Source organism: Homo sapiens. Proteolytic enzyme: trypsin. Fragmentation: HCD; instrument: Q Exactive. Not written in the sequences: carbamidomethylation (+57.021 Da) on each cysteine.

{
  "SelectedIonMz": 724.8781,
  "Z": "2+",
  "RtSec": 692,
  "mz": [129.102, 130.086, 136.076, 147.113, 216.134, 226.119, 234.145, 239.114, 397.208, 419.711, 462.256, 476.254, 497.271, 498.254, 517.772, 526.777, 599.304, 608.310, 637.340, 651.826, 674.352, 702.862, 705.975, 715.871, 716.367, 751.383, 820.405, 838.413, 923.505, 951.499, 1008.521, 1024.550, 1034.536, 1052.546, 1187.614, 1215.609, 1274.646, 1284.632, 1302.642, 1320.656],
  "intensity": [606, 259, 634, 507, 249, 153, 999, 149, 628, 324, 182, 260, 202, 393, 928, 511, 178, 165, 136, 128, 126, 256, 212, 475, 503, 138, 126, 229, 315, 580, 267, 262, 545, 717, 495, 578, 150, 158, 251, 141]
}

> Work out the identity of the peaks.
y1-H2O	129.102
y1-NH3	130.086
Imm-Y	136.076
y1	147.113
y2-H2O	216.134
y2	234.145
b2	239.114
y3	397.208
b7 2+	419.711
b8 2+	476.254
y4	498.254
b9-H2O 2+	517.772
b9 2+	526.777
b10-H2O 2+	599.304
b10 2+	608.310
b5	637.340
b11 2+	651.826
y11 2+	674.352
precursor-H2O 2+	715.871
precursor-NH3 2+	716.367
b6	751.383
b7-H2O	820.405
b7	838.413
a8	923.505
b8	951.499
a9	1024.550
b9-H2O	1034.536
b9	1052.546
a10	1187.614
b10	1215.609
a11	1274.646
b11-H2O	1284.632
b11	1302.642

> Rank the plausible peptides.
THRIENSLTYSK
Conf.: confident

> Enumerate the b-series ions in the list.
b2, b5, b6, b7, b8, b9, b10 and b11.